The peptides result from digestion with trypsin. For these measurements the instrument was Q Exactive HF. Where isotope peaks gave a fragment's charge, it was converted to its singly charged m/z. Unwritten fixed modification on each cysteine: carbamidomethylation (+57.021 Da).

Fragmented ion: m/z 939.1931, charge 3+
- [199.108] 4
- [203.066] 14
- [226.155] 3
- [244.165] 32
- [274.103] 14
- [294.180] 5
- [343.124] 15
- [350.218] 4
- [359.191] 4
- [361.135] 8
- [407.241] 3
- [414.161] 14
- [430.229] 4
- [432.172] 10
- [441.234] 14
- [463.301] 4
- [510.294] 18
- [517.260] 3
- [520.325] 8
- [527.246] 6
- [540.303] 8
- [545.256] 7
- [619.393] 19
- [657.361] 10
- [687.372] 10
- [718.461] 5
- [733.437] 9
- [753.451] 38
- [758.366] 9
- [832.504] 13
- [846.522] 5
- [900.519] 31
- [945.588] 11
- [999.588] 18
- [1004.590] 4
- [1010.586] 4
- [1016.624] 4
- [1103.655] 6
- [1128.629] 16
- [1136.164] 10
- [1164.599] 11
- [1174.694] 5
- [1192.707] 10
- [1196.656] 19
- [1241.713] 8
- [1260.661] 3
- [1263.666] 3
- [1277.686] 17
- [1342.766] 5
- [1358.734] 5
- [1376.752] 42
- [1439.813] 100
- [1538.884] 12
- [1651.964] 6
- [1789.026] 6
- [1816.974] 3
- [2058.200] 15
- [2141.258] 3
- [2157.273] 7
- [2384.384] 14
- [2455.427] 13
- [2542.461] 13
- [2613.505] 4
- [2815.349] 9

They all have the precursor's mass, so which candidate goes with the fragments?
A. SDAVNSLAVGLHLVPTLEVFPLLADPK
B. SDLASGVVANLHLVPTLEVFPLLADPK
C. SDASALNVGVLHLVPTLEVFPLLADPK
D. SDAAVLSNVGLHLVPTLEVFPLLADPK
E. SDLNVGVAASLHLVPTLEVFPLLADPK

Best fit: C
b and y ions matched in the spectrum: 23 for A, 19 for B, 31 for C, 23 for D and 19 for E.

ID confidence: secure, 99%
Fragment annotation: 199.11 int PT; 203.07 b2; 226.16 y2-H2O; 244.17 y2; 274.10 b3; 343.12 b4-H2O; 350.22 int VLH; 359.19 y3; 361.14 b4; 407.24 int GVLH; 414.16 b5-H2O; 430.23 y4; 432.17 b5; 441.23 int PTLE; 463.30 int VLHL; 510.29 int PLLAD; 517.26 a6; 527.25 b6-H2O; 540.30 int PTLEV; 545.26 b6; 687.37 int PTLEVF; 753.45 y7; 758.37 b8; 900.52 y8; 999.59 y9; 1128.63 y10; 1136.16 y21^2; 1164.60 b12; 1192.71 y22^2; 1241.71 y11; 1260.66 b13-NH3; 1277.69 b13; 1342.77 y12; 1358.73 b14-H2O; 1376.75 b14; 1439.81 y13; 1538.88 y14; 1651.96 y15; 1789.03 y16; 1816.97 b18; 2058.20 y19; 2157.27 y20; 2384.38 y22; 2455.43 y23; 2542.46 y24; 2613.51 y25